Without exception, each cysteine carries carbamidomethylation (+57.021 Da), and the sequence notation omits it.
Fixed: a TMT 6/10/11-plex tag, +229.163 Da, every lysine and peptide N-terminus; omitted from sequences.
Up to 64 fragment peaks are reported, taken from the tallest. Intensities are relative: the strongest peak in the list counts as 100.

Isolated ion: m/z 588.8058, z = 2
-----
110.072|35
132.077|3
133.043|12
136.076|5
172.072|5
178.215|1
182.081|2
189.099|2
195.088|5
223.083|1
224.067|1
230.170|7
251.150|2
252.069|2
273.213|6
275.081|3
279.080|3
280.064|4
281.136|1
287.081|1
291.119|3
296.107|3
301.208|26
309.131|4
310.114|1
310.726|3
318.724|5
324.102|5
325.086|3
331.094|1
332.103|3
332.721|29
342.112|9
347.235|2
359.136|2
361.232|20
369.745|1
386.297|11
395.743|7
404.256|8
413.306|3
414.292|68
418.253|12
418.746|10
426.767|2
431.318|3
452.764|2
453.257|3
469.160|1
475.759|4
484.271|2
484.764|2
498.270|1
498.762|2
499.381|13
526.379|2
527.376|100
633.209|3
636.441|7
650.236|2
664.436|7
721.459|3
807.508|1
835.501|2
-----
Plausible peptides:
#1 ALLHGNCY, 0.99
PTMs: only the fixed ones; Formula: C49[13C]4H82N13[15N]O14S; Calculated mass: 1175.5960 Da; Precursor error: +0.9 ppm; Share of listed intensity explained: 81%; Bonds covered: 7 of 7; Protein: Carnitine O-palmitoyltransferase 1, muscle isoform (Cpt1b, Q924X2); Position in protein: 442-449; Measured neutral mass: 1175.597 Da; Residues whose order the peaks leave open: none
What each peak is: y1 (182.081), y2 (342.112), y5 (650.236), b1 (301.208), b2 (414.292), b3 (527.376), b4 (664.436), b4^2 (332.721), b5 (721.459), b5^2 (361.232), b6 (835.501), b6^2 (418.253), b7^2 (498.270), y2-H2O (324.102), y5-NH3 (633.209), a1 (273.213), a2 (386.297), a3 (499.381), a4 (636.441), a6 (807.508), GN internal (172.072), HG internal (195.088), LH internal (251.150), NC internal (275.081), HGN internal (309.131), GNC internal (332.103), HGNC internal (469.160), H immonium (110.072), C(cam) immonium (133.043), Y immonium (136.076), intact tag (230.170)

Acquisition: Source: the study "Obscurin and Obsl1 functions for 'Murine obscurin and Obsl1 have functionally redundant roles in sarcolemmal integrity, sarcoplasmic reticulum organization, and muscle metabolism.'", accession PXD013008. Sample species: Mus musculus. Sample conditions: run type: fraction series; material: soleus muscle. Protease: trypsin. Setup: LTQ Orbitrap Elite, HCD.